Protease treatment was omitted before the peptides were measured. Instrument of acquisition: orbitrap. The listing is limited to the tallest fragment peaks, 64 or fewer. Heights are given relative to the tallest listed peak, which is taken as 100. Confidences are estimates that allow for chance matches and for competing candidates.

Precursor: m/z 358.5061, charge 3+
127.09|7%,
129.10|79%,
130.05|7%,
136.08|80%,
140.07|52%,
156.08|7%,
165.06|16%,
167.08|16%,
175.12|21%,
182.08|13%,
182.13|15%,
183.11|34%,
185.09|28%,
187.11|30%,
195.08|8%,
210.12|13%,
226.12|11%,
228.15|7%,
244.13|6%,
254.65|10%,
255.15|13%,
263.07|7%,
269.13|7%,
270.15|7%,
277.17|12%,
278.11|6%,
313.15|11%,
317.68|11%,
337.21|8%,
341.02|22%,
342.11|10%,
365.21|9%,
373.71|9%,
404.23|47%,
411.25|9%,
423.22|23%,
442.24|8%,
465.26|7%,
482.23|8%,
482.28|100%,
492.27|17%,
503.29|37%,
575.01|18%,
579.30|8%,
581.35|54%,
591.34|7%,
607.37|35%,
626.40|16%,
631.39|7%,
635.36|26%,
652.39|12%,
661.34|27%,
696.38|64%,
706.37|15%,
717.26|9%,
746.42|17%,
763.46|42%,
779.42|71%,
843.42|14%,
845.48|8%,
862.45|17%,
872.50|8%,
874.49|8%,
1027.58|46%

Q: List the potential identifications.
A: ETM(+15.99)DVARHV, probability 0.99

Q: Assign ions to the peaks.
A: 255.15: y2; 411.25: y3; 465.26: y4-NH3; 482.28: y4; 581.35: y5; 696.38: y6; 779.42: y7-CH4SO; 843.42: y7

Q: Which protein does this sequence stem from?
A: Signal transducer and activator of transcription 5A (STAT5A, P42229), residues 756 to 764.